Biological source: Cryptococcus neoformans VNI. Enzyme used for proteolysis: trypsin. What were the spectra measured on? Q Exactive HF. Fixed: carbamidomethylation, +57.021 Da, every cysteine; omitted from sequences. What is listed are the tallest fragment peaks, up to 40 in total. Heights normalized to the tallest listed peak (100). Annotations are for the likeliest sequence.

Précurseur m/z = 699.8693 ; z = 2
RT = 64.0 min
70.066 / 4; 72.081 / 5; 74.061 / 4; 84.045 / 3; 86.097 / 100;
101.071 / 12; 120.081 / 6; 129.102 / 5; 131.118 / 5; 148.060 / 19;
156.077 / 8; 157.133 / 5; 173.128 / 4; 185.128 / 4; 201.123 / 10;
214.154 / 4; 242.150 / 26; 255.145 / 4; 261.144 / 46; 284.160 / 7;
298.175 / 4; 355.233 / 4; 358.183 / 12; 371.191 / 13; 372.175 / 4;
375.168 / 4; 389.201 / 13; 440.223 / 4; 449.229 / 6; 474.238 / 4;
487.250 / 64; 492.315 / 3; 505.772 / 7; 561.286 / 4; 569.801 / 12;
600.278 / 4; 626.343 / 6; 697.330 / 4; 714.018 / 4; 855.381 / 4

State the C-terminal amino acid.
E, glutamate.

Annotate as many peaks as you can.
y1 +E 148.06
y2 +I 261.14
y3 +Q 389.20
b3 +NSR 358.18
b6 +PNQ 697.33
b8(2+) +SL 449.23
b9(2+) +L 505.77
b10(2+) +Q 569.80
b11(2+) +I 626.34
y3-18 371.19
y3-17 372.18
b8-18(2+) 440.22
b10-17(2+) 561.29
SL-28 internal 173.13
SL internal 201.12
LQ-28 internal 214.15
LQ internal 242.15
LLQ internal 355.23
Imm-P 70.07
Imm-E-18 84.05
Imm-L/I 86.10
Imm-Q 101.07

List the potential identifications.
NSRPNQSLLQIE (almost certain, 99%)

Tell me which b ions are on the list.
b3, b6, b8, b9, b10 and b11.